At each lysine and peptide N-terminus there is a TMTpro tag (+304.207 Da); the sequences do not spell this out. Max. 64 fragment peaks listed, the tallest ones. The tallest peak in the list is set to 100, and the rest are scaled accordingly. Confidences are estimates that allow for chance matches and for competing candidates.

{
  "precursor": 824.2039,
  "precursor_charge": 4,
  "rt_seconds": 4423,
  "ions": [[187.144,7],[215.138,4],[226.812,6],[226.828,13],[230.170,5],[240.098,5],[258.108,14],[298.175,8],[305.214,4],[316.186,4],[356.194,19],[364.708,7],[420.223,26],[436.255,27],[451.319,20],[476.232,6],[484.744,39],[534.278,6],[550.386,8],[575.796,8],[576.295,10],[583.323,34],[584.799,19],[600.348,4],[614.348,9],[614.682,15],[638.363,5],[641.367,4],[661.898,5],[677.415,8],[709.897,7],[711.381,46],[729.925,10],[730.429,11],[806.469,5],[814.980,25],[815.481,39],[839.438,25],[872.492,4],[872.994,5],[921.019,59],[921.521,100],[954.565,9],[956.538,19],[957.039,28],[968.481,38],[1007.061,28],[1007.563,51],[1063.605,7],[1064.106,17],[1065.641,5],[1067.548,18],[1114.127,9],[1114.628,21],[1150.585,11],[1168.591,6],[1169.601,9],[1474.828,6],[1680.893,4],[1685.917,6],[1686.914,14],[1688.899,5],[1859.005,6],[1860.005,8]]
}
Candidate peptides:
- MFQQEVTITAPN[Deamidated]GLHTRPAAQFVK (prob. 0.95)
Modified residues: deamidation on N12
Chemical formula: C136[13C]14H239N35[15N]4O41S
Mass error: -0.7 ppm
Matched intensity: 74%
Residues the ladder does not order: G13-L14, H15-F22
Ion assignments: TI-CO internal at 187.144, TI internal at 215.138, QE-H2O internal at 240.098, QE internal at 258.108, TIT-H2O internal at 298.175, intact tag at 305.214, TIT internal at 316.186, b1 at 436.255, y1 at 451.319, y2 at 550.386, b2 at 583.323, y14 3+ at 614.348, y14 3+ isotope at 614.682, b3 at 711.381, y10 2+ at 729.925, y10 2+ isotope at 730.429, y12-NH3 2+ at 806.469, y12 2+ at 814.980, y12 2+ isotope at 815.481, b4 at 839.438, y13 2+ at 872.492, y13 2+ isotope at 872.994, y14 2+ at 921.019, y14 2+ isotope at 921.521, y15 2+ at 956.538, y15 2+ isotope at 957.039, b5 at 968.481, y16 2+ at 1007.061, y16 2+ isotope at 1007.563, y17 2+ at 1063.605, y17 2+ isotope at 1064.106, b6 at 1067.548, y18 2+ at 1114.127, y18 2+ isotope at 1114.628, b7-H2O at 1150.585, b7 at 1168.591, b7 isotope at 1169.601

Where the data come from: Proteolytic enzyme: trypsin. The instrument used was Orbitrap Fusion Lumos.